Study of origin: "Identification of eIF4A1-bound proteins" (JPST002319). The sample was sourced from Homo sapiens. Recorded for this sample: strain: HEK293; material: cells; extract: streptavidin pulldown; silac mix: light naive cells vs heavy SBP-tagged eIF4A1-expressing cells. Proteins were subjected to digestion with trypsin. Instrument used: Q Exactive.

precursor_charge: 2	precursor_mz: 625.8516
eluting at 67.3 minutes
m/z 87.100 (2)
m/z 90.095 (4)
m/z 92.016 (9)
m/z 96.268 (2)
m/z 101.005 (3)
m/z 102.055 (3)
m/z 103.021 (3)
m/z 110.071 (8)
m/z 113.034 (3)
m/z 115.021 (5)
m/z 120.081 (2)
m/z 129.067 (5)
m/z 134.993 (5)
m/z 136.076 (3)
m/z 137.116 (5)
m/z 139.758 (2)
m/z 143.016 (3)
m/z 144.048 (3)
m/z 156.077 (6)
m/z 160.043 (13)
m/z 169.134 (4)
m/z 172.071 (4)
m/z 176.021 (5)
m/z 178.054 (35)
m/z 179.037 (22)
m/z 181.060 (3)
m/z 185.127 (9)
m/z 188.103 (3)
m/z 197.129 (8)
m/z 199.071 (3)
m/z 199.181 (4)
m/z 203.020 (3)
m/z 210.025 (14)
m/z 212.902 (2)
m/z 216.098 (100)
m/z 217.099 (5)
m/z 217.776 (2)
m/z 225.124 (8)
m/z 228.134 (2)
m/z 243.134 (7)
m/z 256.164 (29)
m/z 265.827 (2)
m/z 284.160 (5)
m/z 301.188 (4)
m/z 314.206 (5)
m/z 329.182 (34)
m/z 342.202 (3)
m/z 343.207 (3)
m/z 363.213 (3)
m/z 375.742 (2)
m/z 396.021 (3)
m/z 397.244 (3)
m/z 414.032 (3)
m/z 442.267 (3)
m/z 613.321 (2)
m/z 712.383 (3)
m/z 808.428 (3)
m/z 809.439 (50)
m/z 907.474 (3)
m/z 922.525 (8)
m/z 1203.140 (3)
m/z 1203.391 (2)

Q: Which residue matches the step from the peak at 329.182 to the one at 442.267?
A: With a residue mass of 113.084, leucine or isoleucine (L/I) matches the gap of 113.085.

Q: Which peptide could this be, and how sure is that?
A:
* TNIIPVIEDAR(+10.01), fairly high

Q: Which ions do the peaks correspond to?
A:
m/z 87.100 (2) unassigned
m/z 90.095 (4) unassigned
m/z 92.016 (9) unassigned
m/z 96.268 (2) unassigned
m/z 101.005 (3) unassigned
m/z 102.055 (3) immonium E
m/z 103.021 (3) unassigned
m/z 110.071 (8) unassigned
m/z 113.034 (3) unassigned
m/z 115.021 (5) unassigned
m/z 120.081 (2) unassigned
m/z 129.067 (5) unassigned
m/z 134.993 (5) unassigned
m/z 136.076 (3) unassigned
m/z 137.116 (5) unassigned
m/z 139.758 (2) unassigned
m/z 143.016 (3) unassigned
m/z 144.048 (3) unassigned
m/z 156.077 (6) unassigned
m/z 160.043 (13) unassigned
m/z 169.134 (4) internal PV-CO
m/z 172.071 (4) unassigned
m/z 176.021 (5) unassigned
m/z 178.054 (35) unassigned
m/z 179.037 (22) unassigned
m/z 181.060 (3) unassigned
m/z 185.127 (9) y1
m/z 188.103 (3) a2
m/z 197.129 (8) internal PV
m/z 199.071 (3) b2-NH3
m/z 199.181 (4) unassigned
m/z 203.020 (3) unassigned
m/z 210.025 (14) unassigned
m/z 212.902 (2) unassigned
m/z 216.098 (100) b2
m/z 217.099 (5) unassigned
m/z 217.776 (2) unassigned
m/z 225.124 (8) internal IE-H2O
m/z 228.134 (2) internal NI
m/z 243.134 (7) internal IE
m/z 256.164 (29) y2
m/z 265.827 (2) unassigned
m/z 284.160 (5) unassigned
m/z 301.188 (4) a3
m/z 314.206 (5) unassigned
m/z 329.182 (34) b3
m/z 342.202 (3) internal VIE
m/z 343.207 (3) unassigned
m/z 363.213 (3) unassigned
m/z 375.742 (2) unassigned
m/z 396.021 (3) unassigned
m/z 397.244 (3) unassigned
m/z 414.032 (3) unassigned
m/z 442.267 (3) b4
m/z 613.321 (2) y5
m/z 712.383 (3) y6
m/z 808.428 (3) unassigned
m/z 809.439 (50) y7
m/z 907.474 (3) unassigned
m/z 922.525 (8) y8
m/z 1203.140 (3) unassigned
m/z 1203.391 (2) unassigned

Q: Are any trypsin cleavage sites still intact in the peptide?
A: No.

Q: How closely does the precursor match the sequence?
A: A theoretical m/z of 625.8526 puts the error at -1.5 ppm.

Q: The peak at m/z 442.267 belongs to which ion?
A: The peak at m/z 442.267 belongs to b4, i.e. the first 4 residues (TNII), charge 1+.